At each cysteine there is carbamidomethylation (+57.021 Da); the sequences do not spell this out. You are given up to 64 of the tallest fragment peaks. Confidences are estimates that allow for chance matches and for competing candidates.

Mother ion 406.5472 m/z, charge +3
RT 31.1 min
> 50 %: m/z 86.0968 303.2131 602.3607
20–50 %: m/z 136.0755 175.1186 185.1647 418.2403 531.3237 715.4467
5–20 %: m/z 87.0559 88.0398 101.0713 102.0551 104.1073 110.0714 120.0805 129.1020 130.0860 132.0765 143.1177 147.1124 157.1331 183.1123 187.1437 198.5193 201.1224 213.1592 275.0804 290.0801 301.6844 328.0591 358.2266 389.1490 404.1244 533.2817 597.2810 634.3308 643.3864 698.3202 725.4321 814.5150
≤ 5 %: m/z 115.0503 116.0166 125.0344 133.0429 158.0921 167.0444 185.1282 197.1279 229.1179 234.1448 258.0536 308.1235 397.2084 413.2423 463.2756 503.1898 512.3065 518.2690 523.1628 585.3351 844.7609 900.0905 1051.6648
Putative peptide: NCEVIALDKR - almost certain
Mods: only the fixed ones; Chemical formula: C50H88N16O17S; Error: -3.0 ppm; Matched intensity: 68%; Protein match: Eukaryotic translation initiation factor 3 subunit I (A0A3Q0KBV4); Position in protein: 119-128; Taxon: Schistosoma mansoni; Precursor neutral mass: 1216.620 Da; Order taken from the database: N1-C2
Ions assigned:
175.1186: y1
303.2131: y2
418.2403: y3
531.3237: y4
602.3607: y5
301.6844: y5^2+
715.4467: y6
358.2266: y6^2+
814.5150: y7
275.0804: b2
404.1244: b3
503.1898: b4
158.0921: y1-17
585.3351: y5-17
463.2756: y8-18^2+
258.0536: b2-17
87.0559: a1
157.1331: int(IA-28)
185.1282: int(IA)
185.1647: int(VI-28)
201.1224: int(EV-28)
213.1592: int(VI)
229.1179: int(EV)
290.0801: int(CE)
389.1490: int(CEV)
413.2423: int(EVIA)
86.0968: Imm-L/I
88.0398: Imm-D
102.0551: Imm-E
133.0429: Imm-C(cam)

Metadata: The sample material stems from Schistosoma mansoni. Dissected worm fragments were sonicated, denatured with RapiGest, reduced, alkylated and trypsin-digested; 700 ng of peptides per run were separated over a 90 min gradient on a Q Exactive HF in positive mode with Top16 DDA. Sample details: material: esophageal fragment of adult worm; time: adult, 45 days after mouse infection. Proteins were proteolysed with trypsin. For these measurements the instrument was Q Exactive HF.